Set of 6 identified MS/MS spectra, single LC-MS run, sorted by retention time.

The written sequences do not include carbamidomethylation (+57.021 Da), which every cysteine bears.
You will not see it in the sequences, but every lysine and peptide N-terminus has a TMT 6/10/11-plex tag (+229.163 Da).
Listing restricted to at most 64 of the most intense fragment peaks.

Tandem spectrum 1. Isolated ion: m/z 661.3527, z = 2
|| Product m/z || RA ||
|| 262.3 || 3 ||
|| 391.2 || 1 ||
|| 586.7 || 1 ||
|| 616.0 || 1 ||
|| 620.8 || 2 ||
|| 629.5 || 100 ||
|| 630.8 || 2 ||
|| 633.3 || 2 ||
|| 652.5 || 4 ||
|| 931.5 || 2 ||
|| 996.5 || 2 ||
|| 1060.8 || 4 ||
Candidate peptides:
1) LQM(+15.99)ALEESR (prob. 0.90)
PTMs: oxidation on M3 | Monoisotopic mass: 1320.6910 Da | From protein: Epsin-2 (EPN2, O95208) | Protein's organism: Homo sapiens
Identified fragments: 1060.8 b7, 652.5 precursor-18^2+, 262.3 y2, 931.5 b6, 391.2 y3

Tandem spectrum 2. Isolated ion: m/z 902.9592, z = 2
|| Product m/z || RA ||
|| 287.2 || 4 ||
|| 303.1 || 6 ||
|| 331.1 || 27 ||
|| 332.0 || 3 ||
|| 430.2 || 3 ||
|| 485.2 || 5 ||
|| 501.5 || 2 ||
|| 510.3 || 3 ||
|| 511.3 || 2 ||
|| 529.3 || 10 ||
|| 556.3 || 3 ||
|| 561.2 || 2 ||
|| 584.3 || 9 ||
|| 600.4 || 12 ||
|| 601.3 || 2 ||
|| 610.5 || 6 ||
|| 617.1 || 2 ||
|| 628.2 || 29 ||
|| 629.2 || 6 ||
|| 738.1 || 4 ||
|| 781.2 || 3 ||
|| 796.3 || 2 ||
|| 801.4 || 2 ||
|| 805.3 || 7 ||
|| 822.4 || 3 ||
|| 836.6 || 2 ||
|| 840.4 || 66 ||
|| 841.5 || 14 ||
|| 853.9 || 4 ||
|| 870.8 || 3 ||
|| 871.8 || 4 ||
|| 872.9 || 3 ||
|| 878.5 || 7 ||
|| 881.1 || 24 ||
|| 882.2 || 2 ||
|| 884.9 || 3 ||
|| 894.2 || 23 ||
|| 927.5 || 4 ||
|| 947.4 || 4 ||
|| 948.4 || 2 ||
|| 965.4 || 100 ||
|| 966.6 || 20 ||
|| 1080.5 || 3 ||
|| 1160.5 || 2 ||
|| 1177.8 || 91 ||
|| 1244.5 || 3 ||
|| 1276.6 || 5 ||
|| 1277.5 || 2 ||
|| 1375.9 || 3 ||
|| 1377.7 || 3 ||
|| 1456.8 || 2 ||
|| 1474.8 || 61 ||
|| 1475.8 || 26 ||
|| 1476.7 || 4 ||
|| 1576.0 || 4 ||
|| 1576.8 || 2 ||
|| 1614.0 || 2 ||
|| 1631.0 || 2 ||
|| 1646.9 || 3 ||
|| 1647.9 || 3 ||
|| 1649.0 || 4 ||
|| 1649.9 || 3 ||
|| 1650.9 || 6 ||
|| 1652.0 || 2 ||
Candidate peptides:
1) TPTVPDSPGYMGPTR (prob. 0.99)
PTMs: only the fixed ones | Monoisotopic mass: 1803.9028 Da | From protein: Protein MTSS 2 (MTSS2, Q765P7) | Protein's organism: Homo sapiens
Identified fragments: 965.4 y9, 1177.8 y11, 840.4 b6, 1474.8 y14, 628.2 b4, 331.1 b1, 1475.8 y14 iso1, 894.2 precursor-18^2+, 966.6 y9 iso1, 841.5 b6 iso1, 600.4 a4, 529.3 b3, 878.5 y8, 610.5 b4-18, 629.2 b4 iso1, 303.1 a1, 1276.6 y12, 947.4 y9-18, 738.1 y14^2+, 927.5 b7, 1375.9 b11, 1244.5 b10, 1377.7 y13, 430.2 y4, 822.4 b6-18, 1080.5 y10, 781.2 y7, 561.2 y5, 1160.5 y11-17, 1277.5 y12 iso1, 1456.8 y14-18

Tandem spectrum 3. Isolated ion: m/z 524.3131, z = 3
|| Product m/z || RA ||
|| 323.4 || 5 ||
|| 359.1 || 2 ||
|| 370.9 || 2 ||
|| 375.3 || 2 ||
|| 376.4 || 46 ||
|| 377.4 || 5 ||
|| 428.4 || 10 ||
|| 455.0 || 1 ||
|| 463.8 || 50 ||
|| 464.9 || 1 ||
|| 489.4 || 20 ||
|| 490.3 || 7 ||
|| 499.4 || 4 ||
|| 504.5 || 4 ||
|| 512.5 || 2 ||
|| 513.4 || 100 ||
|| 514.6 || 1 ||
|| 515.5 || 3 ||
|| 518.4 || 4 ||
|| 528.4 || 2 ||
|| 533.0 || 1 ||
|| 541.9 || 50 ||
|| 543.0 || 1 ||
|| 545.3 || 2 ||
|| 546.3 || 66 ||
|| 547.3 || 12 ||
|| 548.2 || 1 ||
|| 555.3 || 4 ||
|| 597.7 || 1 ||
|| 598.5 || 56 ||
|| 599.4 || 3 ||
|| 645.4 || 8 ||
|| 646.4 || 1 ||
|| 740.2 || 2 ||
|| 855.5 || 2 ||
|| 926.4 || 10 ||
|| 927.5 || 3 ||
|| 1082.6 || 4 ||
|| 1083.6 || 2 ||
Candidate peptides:
1) EPVGQDAVGLK (prob. 0.99)
PTMs: only the fixed ones | Monoisotopic mass: 1569.9132 Da | From protein: Neurogenic locus notch homolog protein 2 (NOTCH2, Q04721) | Protein's organism: Homo sapiens
Identified fragments: 513.4 b8^2+, 546.3 y3, 598.5 b10^2+, 541.9 b9^2+, 463.8 b7^2+, 376.4 y1, 489.4 y2, 547.3 y3 iso1, 926.4 b7, 428.4 b6^2+, 645.4 y4, 490.3 y2 iso1, 323.4 y4^2+, 377.4 y1 iso1, 504.5 b8-18^2+, 518.4 precursor-18^3+, 555.3 b3, 1082.6 b9, 927.5 b7 iso1, 528.4 y3-18, 1083.6 b9 iso1, 646.4 y4 iso1

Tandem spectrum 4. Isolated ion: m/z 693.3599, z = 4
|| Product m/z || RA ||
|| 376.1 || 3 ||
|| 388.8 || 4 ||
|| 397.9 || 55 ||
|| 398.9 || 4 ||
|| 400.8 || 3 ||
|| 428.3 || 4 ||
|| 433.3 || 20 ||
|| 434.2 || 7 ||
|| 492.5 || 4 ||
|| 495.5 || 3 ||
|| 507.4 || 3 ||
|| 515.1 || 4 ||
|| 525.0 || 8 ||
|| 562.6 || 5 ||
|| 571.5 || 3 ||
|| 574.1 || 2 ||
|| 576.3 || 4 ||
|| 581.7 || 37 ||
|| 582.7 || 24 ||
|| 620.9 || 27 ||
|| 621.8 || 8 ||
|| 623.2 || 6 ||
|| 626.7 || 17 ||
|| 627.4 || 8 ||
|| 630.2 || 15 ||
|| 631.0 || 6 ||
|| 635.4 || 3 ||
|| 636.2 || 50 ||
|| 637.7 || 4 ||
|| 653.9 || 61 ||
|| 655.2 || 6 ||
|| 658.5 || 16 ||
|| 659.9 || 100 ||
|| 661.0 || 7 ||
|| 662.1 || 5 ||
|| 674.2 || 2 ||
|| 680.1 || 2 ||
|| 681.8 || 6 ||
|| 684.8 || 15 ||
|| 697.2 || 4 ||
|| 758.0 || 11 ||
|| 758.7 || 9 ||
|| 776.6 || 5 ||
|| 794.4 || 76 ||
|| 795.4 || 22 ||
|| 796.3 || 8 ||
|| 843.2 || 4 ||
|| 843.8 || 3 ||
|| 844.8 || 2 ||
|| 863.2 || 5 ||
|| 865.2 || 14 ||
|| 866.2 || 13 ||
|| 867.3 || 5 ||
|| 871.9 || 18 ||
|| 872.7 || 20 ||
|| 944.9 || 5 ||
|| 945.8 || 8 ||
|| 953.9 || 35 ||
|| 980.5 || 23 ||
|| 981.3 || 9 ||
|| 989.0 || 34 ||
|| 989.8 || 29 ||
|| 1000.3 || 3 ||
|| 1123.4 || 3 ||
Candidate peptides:
1) VADREPSFLAAQGNGYAPDGPPGVR (prob. 0.99)
PTMs: only the fixed ones | Monoisotopic mass: 2769.4037 Da | From protein: Rho GTPase-activating protein 39 (ARHGAP39, Q9C0H5) | Protein's organism: Homo sapiens
Identified fragments: 794.4 y8, 397.9 y8^2+, 953.9 b16^2+, 989.0 b17^2+, 795.4 y8 iso1, 433.3 y9^2+, 871.9 b15^2+, 658.5 b10^2+, 758.0 b12^2+, 428.3 y4, 697.2 y7

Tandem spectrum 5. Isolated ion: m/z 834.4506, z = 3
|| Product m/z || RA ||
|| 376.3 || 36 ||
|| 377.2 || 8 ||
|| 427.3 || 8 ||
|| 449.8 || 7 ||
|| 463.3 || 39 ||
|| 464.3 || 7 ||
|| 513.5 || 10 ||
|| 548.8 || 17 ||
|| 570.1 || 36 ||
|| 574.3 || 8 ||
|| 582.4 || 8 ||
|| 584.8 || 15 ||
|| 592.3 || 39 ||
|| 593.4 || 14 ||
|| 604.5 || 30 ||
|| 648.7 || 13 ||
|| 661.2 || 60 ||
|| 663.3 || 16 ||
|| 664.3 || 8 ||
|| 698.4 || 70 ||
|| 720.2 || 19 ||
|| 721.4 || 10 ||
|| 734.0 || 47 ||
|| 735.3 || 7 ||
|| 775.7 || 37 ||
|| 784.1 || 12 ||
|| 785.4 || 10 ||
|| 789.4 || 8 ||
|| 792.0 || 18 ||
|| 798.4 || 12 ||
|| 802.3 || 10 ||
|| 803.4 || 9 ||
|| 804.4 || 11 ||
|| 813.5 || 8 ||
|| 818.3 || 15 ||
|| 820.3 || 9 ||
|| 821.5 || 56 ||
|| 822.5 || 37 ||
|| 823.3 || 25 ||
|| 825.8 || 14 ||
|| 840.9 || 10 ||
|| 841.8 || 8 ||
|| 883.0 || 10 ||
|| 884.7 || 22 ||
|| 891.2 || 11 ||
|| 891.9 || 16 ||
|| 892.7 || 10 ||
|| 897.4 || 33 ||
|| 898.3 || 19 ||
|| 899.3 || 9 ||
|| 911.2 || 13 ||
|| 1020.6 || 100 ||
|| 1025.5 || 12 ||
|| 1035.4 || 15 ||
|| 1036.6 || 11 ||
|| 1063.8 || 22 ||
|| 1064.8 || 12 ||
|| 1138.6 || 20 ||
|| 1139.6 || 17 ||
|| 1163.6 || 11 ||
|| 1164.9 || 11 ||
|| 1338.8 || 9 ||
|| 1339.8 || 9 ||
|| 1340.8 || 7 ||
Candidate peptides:
1) EPNPMVQLSIQDVTQESK (prob. 0.99)
PTMs: only the fixed ones | Monoisotopic mass: 2500.3249 Da | From protein: Extended synaptotagmin-1 (ESYT1, Q9BSJ8) | Protein's organism: Homo sapiens
Identified fragments: 821.5 y5, 734.0 b11^2+, 592.3 y3, 463.3 y2, 822.5 y5 iso1, 376.3 y1, 897.4 b6, 604.5 b9-18^2+, 1063.8 b17^2+ or y17-17^2+, 1138.6 b8, 898.3 b6 iso1, 1139.6 b8 iso1, 891.9 b14^2+, 1035.4 y7, 593.4 y3 iso1, 798.4 b5, 1025.5 b7, 1036.6 y7 iso1, 804.4 y5-17, 1163.6 y8, 840.9 b13^2+, 1338.8 b10, 1339.8 b10 iso1, 377.2 y1 iso1, 582.4 y8^2+, 574.3 y3-18, 464.3 y2 iso1

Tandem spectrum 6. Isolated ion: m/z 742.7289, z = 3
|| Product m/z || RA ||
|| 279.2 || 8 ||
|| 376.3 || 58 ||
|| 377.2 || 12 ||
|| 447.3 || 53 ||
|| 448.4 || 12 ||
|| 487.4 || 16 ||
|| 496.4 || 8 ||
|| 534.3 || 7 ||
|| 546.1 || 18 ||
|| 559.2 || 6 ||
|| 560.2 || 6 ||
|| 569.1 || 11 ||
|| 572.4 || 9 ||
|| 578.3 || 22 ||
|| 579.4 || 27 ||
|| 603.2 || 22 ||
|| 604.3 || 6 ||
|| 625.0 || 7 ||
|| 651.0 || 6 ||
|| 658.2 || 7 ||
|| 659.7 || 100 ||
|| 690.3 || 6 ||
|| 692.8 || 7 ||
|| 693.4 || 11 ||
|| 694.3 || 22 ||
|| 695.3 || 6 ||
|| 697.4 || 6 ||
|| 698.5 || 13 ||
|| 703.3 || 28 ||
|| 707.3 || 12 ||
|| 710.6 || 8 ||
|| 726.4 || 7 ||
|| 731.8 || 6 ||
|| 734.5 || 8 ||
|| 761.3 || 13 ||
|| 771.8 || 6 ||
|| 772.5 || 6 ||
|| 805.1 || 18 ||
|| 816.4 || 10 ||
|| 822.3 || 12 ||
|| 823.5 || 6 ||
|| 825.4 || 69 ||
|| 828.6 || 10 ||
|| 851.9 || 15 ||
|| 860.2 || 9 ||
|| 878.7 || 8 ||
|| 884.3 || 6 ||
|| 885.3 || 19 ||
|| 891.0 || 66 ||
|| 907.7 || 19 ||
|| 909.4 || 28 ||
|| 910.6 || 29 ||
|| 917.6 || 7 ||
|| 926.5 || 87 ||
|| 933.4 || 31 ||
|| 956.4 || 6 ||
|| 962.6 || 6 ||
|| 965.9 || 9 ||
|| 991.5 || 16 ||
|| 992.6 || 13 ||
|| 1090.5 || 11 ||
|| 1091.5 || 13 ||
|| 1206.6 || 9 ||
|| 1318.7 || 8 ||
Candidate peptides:
1) YSVDPSIVNISDEMAK (prob. 0.99)
PTMs: only the fixed ones | Monoisotopic mass: 2225.1655 Da
Identified fragments: 659.7 b10^2+, 825.4 b13^2+, 376.3 y1, 447.3 y2, 703.3 b11^2+, 909.4 y6, 579.4 b3, 694.3 b4, 578.3 y3, 603.2 b9^2+, 546.1 b8^2+, 991.5 b7, 822.3 y5, 448.4 y2 iso1, 377.2 y1 iso1, 707.3 y4, 1090.5 b8, 569.1 y8^2+, 823.5 y5 iso1, 690.3 y4-17, 695.3 b4 iso1

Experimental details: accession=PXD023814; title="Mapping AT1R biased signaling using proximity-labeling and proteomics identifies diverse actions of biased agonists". Species of origin: Homo sapiens. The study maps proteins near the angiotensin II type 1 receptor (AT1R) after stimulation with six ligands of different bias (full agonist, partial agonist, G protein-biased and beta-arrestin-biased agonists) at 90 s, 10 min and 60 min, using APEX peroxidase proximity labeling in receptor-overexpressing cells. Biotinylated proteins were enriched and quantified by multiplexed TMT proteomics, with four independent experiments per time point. Conditions of this sample: material: cells (streptavidin-enriched proximity-labeled proteins); genotype: doxycycline-inducible AT1R-APEX overexpression; extract: biotin-streptavidin enrichment; method: TMT multiplexed labeling, Orbitrap. The proteins underwent trypsin digestion. The peptide ions were fragmented by CID. Expect fragment mass errors of up to 0.5 m/z.